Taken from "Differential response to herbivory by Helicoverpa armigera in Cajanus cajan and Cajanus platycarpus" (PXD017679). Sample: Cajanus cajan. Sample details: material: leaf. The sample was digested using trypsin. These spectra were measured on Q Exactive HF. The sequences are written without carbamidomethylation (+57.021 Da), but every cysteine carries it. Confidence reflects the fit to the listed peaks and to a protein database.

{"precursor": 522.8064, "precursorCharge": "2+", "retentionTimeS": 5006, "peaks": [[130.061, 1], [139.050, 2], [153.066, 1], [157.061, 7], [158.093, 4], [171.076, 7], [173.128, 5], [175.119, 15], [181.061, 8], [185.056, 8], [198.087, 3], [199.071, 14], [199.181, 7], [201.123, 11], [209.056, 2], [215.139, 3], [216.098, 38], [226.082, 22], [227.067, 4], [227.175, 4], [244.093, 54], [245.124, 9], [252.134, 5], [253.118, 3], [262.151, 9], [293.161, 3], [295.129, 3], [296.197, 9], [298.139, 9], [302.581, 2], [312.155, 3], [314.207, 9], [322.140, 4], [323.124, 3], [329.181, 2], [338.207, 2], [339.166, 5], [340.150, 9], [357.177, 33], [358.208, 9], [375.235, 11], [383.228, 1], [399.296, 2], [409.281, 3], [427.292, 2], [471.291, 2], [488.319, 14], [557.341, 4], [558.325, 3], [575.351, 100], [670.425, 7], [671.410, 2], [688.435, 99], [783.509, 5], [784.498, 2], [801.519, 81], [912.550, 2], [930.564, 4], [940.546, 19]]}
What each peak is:
- 575.351: y5
- 688.435: y6
- 801.519: y7
- 244.093: b2
- 216.098: a2
- 357.177: b3
- 226.082: b2-H2O
- 175.119: y1
- 488.319: y4
- 201.123: internal IS
- 375.235: y3
- 314.207: internal LIS
- 358.208: y3-NH3
- 245.124: y2-NH3
- 262.151: y2
- 296.197: internal LIS-H2O
- 340.150: b3-NH3
- 199.181: internal LI-CO
- 670.425: y6-H2O
- 173.128: internal IS-CO
- 783.509: y7-H2O
- 339.166: b3-H2O
- 557.341: y5-H2O
- 930.564: y8
- 158.093: y1-NH3
- 227.175: internal LI
- 227.067: b2-NH3
- 558.325: y5-NH3
- 471.291: y4-NH3
- 671.410: y6-NH3
- 427.292: internal LISL
- 912.550: y8-H2O
- 784.498: y7-NH3
- 329.181: a3
Match: NELISLLSR (99%)
PTMs: none | Chemical formula: C45H81N13O15 | Mass error: +0.7 ppm | Explained intensity: 84% | Bonds covered: 8 of 8 | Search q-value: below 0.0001